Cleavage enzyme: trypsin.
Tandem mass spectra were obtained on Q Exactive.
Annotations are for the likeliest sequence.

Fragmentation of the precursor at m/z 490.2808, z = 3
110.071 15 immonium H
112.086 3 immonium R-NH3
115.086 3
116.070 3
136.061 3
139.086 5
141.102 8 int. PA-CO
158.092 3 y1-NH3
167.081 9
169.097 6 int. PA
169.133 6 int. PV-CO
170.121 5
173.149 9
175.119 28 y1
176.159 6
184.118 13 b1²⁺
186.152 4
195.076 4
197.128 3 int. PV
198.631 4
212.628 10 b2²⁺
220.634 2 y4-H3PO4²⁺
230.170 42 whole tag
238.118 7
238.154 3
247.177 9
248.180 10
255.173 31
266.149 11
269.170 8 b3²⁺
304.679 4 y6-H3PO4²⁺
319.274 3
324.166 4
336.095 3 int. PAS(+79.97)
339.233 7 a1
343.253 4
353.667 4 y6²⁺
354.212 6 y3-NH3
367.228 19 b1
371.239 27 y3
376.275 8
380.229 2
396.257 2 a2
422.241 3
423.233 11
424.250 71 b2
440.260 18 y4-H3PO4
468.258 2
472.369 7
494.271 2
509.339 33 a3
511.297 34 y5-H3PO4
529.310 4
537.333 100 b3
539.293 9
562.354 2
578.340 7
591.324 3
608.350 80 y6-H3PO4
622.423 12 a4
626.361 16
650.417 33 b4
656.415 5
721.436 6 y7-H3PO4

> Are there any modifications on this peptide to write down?
Yes. To be listed: a TMT 6/10/11-plex tag on the N-terminus and phosphorylation on S8.

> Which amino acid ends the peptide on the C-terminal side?
Arginine, i.e. R.

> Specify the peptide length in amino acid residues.
11 residues long.

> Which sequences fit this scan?
- (+229.16)-HGLLLPAS(+79.97)PVR [0.99]